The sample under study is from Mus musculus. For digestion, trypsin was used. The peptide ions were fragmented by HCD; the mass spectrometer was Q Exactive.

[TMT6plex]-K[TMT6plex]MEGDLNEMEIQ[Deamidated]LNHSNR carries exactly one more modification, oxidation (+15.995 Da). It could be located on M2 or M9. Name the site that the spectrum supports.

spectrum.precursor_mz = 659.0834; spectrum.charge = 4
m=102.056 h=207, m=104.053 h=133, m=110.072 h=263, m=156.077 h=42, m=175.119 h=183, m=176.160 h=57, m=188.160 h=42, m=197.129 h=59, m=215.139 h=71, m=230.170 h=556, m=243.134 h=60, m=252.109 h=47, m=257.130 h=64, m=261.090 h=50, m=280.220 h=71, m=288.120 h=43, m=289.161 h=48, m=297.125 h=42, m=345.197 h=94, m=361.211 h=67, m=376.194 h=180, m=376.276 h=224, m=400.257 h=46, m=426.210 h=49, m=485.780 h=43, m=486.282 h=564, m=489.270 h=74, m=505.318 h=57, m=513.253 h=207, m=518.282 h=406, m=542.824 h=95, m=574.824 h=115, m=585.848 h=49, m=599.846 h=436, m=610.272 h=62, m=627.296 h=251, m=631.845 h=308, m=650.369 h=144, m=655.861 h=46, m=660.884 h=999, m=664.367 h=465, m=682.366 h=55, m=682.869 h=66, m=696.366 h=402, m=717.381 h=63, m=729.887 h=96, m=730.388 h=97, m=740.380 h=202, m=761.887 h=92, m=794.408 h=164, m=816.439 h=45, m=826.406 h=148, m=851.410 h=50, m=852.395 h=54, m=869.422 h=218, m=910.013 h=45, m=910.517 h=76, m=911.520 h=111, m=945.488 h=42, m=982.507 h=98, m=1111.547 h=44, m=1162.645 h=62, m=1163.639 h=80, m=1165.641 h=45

Modification at M2 explains b5^2 at 518.282, b7^2 at 631.845 and b8^2 at 696.366; modification at M9 does not. [TMT6plex]-K[TMT6plex]M[Oxidation]EGDLNEMEIQ[Deamidated]LNHSNR, with M2 as the site.

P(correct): 99%
Ions assigned: 175.119 (y1); 289.161 (y2); 376.194 (y3); 513.253 (y4); 257.130 (y4^2); 627.296 (y5); 740.380 (y6); 869.422 (y7); 982.507 (y8); 1111.547 (y9); 518.282 (b5^2); 574.824 (b6^2); 631.845 (b7^2); 696.366 (b8^2); 761.887 (b9^2); 826.406 (b10^2); 610.272 (y5-NH3); 851.410 (y7-H2O); 852.395 (y7-NH3); 426.210 (y7-H2O^2); 102.056 (immonium E); 104.053 (immonium M); 110.072 (immonium H); 230.170 (tag ion)